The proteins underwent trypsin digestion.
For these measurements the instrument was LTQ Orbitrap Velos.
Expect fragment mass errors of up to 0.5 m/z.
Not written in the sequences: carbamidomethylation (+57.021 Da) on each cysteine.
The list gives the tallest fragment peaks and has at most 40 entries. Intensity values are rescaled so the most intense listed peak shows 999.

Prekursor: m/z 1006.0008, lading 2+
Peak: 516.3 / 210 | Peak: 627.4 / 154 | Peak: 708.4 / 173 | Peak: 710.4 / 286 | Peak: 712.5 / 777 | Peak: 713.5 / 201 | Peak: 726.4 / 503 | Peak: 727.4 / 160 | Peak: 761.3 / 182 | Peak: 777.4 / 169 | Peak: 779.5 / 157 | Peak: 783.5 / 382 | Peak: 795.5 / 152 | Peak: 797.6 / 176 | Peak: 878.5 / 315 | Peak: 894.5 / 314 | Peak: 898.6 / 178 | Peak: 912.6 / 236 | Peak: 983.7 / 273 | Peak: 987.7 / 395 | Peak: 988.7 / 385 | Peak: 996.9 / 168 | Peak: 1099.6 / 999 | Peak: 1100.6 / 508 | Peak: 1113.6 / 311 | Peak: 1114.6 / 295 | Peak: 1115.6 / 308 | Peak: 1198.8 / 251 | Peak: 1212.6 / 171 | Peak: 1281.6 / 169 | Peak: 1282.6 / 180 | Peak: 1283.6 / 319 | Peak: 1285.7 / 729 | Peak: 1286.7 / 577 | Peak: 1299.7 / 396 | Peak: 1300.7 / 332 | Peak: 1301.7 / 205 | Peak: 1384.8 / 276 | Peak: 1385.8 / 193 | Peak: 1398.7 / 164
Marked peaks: no ion series assigned
Potential peptides: unknown
Observed mass: 2009.987 Da